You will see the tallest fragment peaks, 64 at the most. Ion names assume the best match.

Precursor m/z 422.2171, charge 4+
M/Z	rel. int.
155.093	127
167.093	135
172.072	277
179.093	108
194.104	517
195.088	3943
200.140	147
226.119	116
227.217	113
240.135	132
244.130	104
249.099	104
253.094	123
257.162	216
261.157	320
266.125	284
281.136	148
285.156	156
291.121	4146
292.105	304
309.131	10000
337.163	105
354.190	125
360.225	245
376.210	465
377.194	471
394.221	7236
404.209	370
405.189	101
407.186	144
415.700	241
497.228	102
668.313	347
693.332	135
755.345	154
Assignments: 244.13 y2-17, 249.10 b2-17, 261.16 y2, 266.13 b2, 337.16 b3, 360.23 y3, 405.19 b10(3+), 407.19 b7-17(2+), 415.70 b7(2+), 497.23 b8(2+), 693.33 b6
Best match: HQAQIDHYYGLVNK (90%)
Modifications: none
Calculated monoisotopic mass: 1684.8322 Da
Mass error: +4.2 ppm
Cleavages seen: 8 of 13
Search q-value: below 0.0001
Source protein: Reticulon (rtn4a, Q4G5W2)
Species: Danio rerio

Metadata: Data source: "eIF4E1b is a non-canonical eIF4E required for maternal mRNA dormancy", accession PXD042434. The sample originates from Danio rerio. Digest: trypsin. Peptides were fragmented with HCD.